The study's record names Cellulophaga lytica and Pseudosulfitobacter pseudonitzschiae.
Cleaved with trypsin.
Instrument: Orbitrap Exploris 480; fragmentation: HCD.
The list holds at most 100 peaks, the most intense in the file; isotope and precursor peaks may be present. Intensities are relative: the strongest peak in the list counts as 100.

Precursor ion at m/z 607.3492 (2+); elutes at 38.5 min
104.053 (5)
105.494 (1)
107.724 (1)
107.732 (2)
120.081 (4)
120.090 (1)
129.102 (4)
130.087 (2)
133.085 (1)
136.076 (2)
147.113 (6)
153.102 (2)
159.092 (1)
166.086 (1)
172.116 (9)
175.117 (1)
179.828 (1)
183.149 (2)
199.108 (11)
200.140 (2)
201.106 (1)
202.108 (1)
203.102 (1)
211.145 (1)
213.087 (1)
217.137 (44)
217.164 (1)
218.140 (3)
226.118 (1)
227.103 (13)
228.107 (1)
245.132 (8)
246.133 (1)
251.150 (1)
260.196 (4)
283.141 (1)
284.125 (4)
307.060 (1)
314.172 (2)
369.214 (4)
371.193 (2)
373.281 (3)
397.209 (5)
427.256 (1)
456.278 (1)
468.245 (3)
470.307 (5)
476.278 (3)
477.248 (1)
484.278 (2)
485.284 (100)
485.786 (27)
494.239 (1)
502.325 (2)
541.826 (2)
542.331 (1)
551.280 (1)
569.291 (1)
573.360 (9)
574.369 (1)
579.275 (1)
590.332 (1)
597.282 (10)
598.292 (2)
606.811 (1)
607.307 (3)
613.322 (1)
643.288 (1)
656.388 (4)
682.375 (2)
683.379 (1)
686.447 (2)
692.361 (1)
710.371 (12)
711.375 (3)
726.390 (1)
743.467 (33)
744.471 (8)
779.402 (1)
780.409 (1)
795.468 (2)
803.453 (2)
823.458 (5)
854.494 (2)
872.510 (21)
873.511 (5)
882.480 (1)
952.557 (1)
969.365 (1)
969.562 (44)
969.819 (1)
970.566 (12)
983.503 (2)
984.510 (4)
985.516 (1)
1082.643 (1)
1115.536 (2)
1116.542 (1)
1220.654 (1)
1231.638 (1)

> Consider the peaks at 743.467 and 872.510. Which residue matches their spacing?
The spacing comes out at 129.043. That corresponds to glutamate (E), residue mass 129.043.

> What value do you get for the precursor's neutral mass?
By the relation M = (m/z − 1.00728) × 2, M is 1212.684 Da.

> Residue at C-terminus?
K = lysine.

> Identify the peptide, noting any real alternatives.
{"MLPEGIAEIIK": 0.99}

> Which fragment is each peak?
y1	147.113
y2	260.196
y3	373.281
y4	502.325
y5	573.360
y6	686.447
y7	743.467
y8	872.510
y9	969.562
y9++	485.284
y10	1082.643
y10++	541.826
b2	245.132
y1-H2O	129.102
y1-NH3	130.087
y8-H2O	854.494
y9-H2O++	476.278
a2	217.137
internal LP-CO	183.149
internal PE-CO	199.108
internal LP	211.145
internal PE	227.103
internal PEG	284.125
internal IAE	314.172
internal EGIA	371.193
internal LPEG	397.209
internal IAEI	427.256
internal PEGIA	468.245
immonium M	104.053
a2 iso1	218.140
internal PE iso1	228.107
b2 iso1	246.133
y9++ iso1	485.786
y10++ iso1	542.331
y5 iso1	574.369
y7 iso1	744.471
y8 iso1	873.511
y9 iso1	970.566

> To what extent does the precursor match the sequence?
Error +4.2 ppm vs. calculated m/z 607.3467.